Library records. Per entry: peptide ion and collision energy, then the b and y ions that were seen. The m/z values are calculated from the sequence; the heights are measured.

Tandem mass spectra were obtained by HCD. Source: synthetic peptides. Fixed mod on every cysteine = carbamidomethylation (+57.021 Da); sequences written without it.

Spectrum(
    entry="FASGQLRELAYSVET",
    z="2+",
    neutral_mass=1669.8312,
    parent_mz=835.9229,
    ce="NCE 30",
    peak_list=[
    (1073.574, 999, "b10"),
    (1236.637, 889, "b11"),
    (1323.669, 584, "b12"),
    (1002.537, 491, "b9"),
    (1422.738, 486, "b13"),
    (249.108, 453, "y2"),
    (219.113, 408, "b2"),
    (537.291, 383, "b10++"),
    (662.338, 256, "b12++"),
    (501.772, 225, "b9++"),
    (120.066, 215, "y1"),
    (889.453, 200, "b8"),
    (618.822, 138, "b11++"),
    (306.145, 130, "b3"),
    (760.410, 128, "b7"),
    (348.177, 108, "y3"),
    (1452.733, 100, "y13"),
    (435.209, 95, "y4"),
    (1067.537, 74, "y9"),
    (445.230, 67, "b8++"),
    (598.272, 53, "y5"),
    (491.225, 46, "b5"),
    (1180.621, 45, "y10"),
    (604.309, 40, "b6"),
    (1365.701, 39, "y12"),
    (1551.780, 31, "b14"),
    (776.394, 26, "b14++"),
    (711.872, 23, "b13++")
]
)

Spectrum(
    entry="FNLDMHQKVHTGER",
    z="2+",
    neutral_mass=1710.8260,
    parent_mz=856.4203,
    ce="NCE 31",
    peak_list=[
    (599.290, 999, "y5"),
    (954.512, 829, "y8"),
    (826.453, 776, "y7"),
    (611.809, 769, "y10++"),
    (698.358, 722, "y6"),
    (262.119, 710, "b2"),
    (1091.570, 653, "y9"),
    (462.231, 454, "y4"),
    (546.289, 427, "y9++"),
    (175.119, 392, "y1"),
    (725.865, 364, "y12++"),
    (758.329, 356, "b6"),
    (886.388, 330, "b7"),
    (490.230, 298, "b4"),
    (361.183, 275, "y3"),
    (669.323, 259, "y11++"),
    (782.886, 246, "y13++"),
    (1337.638, 232, "y11"),
    (1222.611, 231, "y10"),
    (1014.483, 201, "b8"),
    (1113.551, 158, "b9"),
    (375.203, 108, "b3"),
    (1537.722, 78, "b13"),
    (621.270, 74, "b5"),
    (1450.722, 67, "y12"),
    (304.162, 47, "y2"),
    (1351.658, 32, "b11"),
    (477.759, 22, "y8++")
]
)

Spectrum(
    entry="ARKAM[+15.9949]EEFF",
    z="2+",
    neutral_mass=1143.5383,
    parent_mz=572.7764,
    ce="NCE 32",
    peak_list=[
    (832.398, 999, "b7"),
    (490.237, 827, "b8++"),
    (166.086, 766, "y1"),
    (416.703, 743, "b7++"),
    (313.155, 725, "y2"),
    (979.467, 273, "b8"),
    (703.356, 251, "b6"),
    (352.181, 201, "b6++"),
    (574.313, 190, "b5"),
    (427.278, 132, "b4"),
    (356.240, 108, "b3"),
    (228.146, 100, "b2")
]
)

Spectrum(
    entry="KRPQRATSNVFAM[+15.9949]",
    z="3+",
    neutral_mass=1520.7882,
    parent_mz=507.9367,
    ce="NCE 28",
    peak_list=[
    (678.878, 999, "b12++"),
    (643.360, 963, "b11++"),
    (166.053, 498, "y1"),
    (569.826, 436, "b10++"),
    (237.090, 333, "y2"),
    (520.291, 95, "b9++"),
    (384.159, 52, "y3"),
    (285.203, 12, "b2"),
    (483.227, 3, "y4"),
    (463.270, 3, "b8++"),
    (697.354, 2, "y12++"),
    (619.303, 1, "y11++"),
    (369.230, 1, "b6++"),
    (333.712, 1, "b5++")
]
)

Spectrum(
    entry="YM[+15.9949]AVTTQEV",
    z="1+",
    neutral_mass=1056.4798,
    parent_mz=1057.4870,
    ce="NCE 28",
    peak_list=[
    (382.143, 999, "b3"),
    (481.212, 608, "b4"),
    (311.106, 530, "b2"),
    (375.187, 194, "y3"),
    (577.283, 183, "y5"),
    (582.259, 167, "b5"),
    (811.365, 164, "b7"),
    (476.235, 88, "y4"),
    (683.307, 67, "b6"),
    (118.086, 59, "y1")
]
)

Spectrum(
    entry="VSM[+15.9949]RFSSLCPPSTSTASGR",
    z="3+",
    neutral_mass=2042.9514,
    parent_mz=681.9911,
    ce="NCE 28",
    peak_list=[
    (480.741, 999, "y10++"),
    (960.474, 369, "y10"),
    (1084.491, 275, "b9"),
    (863.422, 195, "y9"),
    (924.461, 158, "b8"),
    (432.215, 64, "y9++"),
    (560.756, 56, "y11++"),
    (766.369, 54, "y8"),
    (679.337, 49, "y7"),
    (578.289, 40, "y6"),
    (1120.505, 39, "y11"),
    (462.734, 37, "b8++"),
    (406.192, 34, "b7++"),
    (542.749, 31, "b9++"),
    (811.377, 29, "b7"),
    (175.119, 19, "y1"),
    (591.276, 18, "b10++"),
    (491.257, 18, "y5"),
    (724.345, 16, "b6"),
    (639.802, 6, "b11++"),
    (319.172, 6, "y3"),
    (187.108, 5, "b2"),
    (637.313, 5, "b5"),
    (232.140, 4, "y2")
]
)

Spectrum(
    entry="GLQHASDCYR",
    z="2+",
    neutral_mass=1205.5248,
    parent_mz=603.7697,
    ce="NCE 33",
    peak_list=[
    (771.309, 999, "y6"),
    (908.368, 713, "y7"),
    (454.688, 682, "y7++"),
    (700.272, 592, "y5"),
    (498.213, 296, "y3"),
    (436.230, 124, "b4"),
    (507.267, 112, "b5"),
    (171.113, 111, "b2"),
    (613.240, 92, "y4"),
    (1036.427, 89, "y8"),
    (175.119, 84, "y1"),
    (518.717, 73, "y8++"),
    (299.171, 65, "b3"),
    (575.259, 43, "y9++"),
    (709.326, 37, "b7"),
    (338.182, 16, "y2"),
    (869.357, 16, "b8")
]
)

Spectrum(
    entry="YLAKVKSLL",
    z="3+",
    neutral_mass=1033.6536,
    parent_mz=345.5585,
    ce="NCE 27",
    peak_list=[
    (132.102, 999, "y1"),
    (559.381, 606, "y5"),
    (379.760, 551, "y7++"),
    (436.302, 545, "y8++"),
    (687.476, 459, "y6"),
    (460.313, 433, "y4"),
    (344.242, 335, "y6++"),
    (758.513, 312, "y7"),
    (277.155, 303, "b2"),
    (575.355, 108, "b5"),
    (245.186, 79, "y2"),
    (790.482, 60, "b7"),
    (348.192, 59, "b3"),
    (452.287, 48, "b8++"),
    (476.287, 44, "b4"),
    (395.745, 34, "b7++"),
    (332.218, 28, "y3"),
    (703.450, 25, "b6")
]
)

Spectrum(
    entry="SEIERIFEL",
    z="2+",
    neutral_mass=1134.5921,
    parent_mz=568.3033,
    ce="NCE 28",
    peak_list=[
    (919.525, 999, "y7"),
    (217.082, 802, "b2"),
    (875.462, 574, "b7"),
    (806.441, 521, "y6"),
    (1004.505, 493, "b8"),
    (728.394, 343, "b6"),
    (132.102, 314, "y1"),
    (615.310, 196, "b5"),
    (677.398, 159, "y5"),
    (261.145, 89, "y2"),
    (502.756, 79, "b8++"),
    (460.266, 71, "y7++"),
    (330.166, 69, "b3"),
    (408.213, 57, "y3"),
    (364.701, 34, "b6++"),
    (438.235, 33, "b7++"),
    (1048.567, 18, "y8"),
    (308.158, 18, "b5++"),
    (459.209, 17, "b4"),
    (521.297, 7, "y4")
]
)

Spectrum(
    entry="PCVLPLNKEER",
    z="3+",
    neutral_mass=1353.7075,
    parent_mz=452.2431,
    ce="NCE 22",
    peak_list=[
    (629.335, 999, "y10++"),
    (549.319, 846, "y9++"),
    (443.243, 706, "y7++"),
    (561.299, 552, "y4"),
    (470.243, 503, "b4"),
    (258.091, 354, "b2"),
    (433.204, 319, "y3"),
    (675.342, 317, "y5"),
    (499.785, 306, "y8++"),
    (304.162, 228, "y2"),
    (567.296, 206, "b5"),
    (885.479, 172, "y7"),
    (338.175, 159, "y5++"),
    (357.159, 152, "b3"),
    (680.380, 150, "b6"),
    (526.284, 123, "b9++"),
    (281.153, 117, "y4++"),
    (175.119, 85, "y1"),
    (794.423, 53, "b7"),
    (788.426, 46, "y6"),
    (590.805, 40, "b10++"),
    (998.563, 17, "y8")
]
)

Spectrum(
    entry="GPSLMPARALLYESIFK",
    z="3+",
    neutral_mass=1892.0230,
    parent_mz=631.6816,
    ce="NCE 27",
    peak_list=[
    (704.403, 999, "y12++"),
    (769.924, 634, "y13++"),
    (869.982, 577, "y15++"),
    (826.466, 300, "y14++"),
    (242.114, 118, "b3"),
    (155.081, 107, "b2"),
    (786.403, 59, "y6"),
    (486.238, 56, "b5"),
    (147.113, 51, "y1"),
    (294.181, 50, "y2"),
    (355.198, 46, "b4"),
    (899.487, 45, "y7"),
    (994.550, 37, "b10"),
    (881.466, 35, "b9"),
    (494.297, 31, "y4"),
    (623.340, 26, "y5"),
    (497.779, 22, "b10++"),
    (655.877, 21, "y11++"),
    (441.237, 16, "b9++"),
    (700.374, 11, "b13++"),
    (620.358, 11, "y10++"),
    (918.508, 11, "y16++"),
    (554.321, 10, "b11++"),
    (393.705, 9, "y6++"),
    (407.265, 9, "y3")
]
)

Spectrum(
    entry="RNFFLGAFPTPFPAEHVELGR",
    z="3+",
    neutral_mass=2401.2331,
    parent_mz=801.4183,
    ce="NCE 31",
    peak_list=[
    (953.499, 999, "b8"),
    (1007.527, 985, "y9"),
    (504.267, 938, "y9++"),
    (806.431, 655, "b7"),
    (1251.648, 520, "y11"),
    (626.328, 426, "y11++"),
    (1151.600, 330, "b10"),
    (710.394, 230, "y6"),
    (735.394, 156, "b6"),
    (1154.595, 145, "y10"),
    (839.437, 127, "y7"),
    (910.474, 126, "y8"),
    (573.336, 113, "y5"),
    (725.378, 107, "y13++"),
    (474.267, 106, "y4"),
    (1449.749, 94, "y13"),
    (1395.721, 94, "b12"),
    (577.801, 93, "y10++"),
    (403.719, 92, "b7++"),
    (345.224, 72, "y3"),
    (175.119, 70, "y1"),
    (1352.696, 61, "y12"),
    (678.372, 59, "b5"),
    (368.200, 52, "b6++"),
    (477.253, 51, "b8++"),
    (455.741, 48, "y8++"),
    (355.701, 47, "y6++"),
    (862.941, 46, "y16++"),
    (576.303, 43, "b10++"),
    (420.222, 41, "y7++"),
    (676.852, 37, "y12++"),
    (565.288, 25, "b4"),
    (232.140, 21, "y2"),
    (915.460, 18, "b16++"),
    (1029.515, 18, "b18++"),
    (418.220, 13, "b3"),
    (525.780, 13, "b9++"),
    (339.690, 13, "b5++")
]
)

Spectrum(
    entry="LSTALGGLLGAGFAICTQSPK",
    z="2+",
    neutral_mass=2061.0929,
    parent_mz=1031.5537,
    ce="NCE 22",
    peak_list=[
    (1236.604, 999, "y12"),
    (1108.546, 654, "y10"),
    (826.503, 492, "b9"),
    (713.419, 353, "b8"),
    (1576.815, 328, "y16"),
    (720.334, 316, "y6"),
    (954.562, 297, "b11"),
    (904.456, 269, "y8"),
    (1179.583, 247, "y11"),
    (244.166, 212, "y2"),
    (1342.773, 188, "b15"),
    (1051.524, 181, "y9"),
    (833.419, 170, "y7"),
    (331.198, 168, "y3"),
    (883.525, 151, "b10"),
    (931.496, 136, "y19++"),
    (845.453, 126, "y17++"),
    (147.113, 97, "y1")
]
)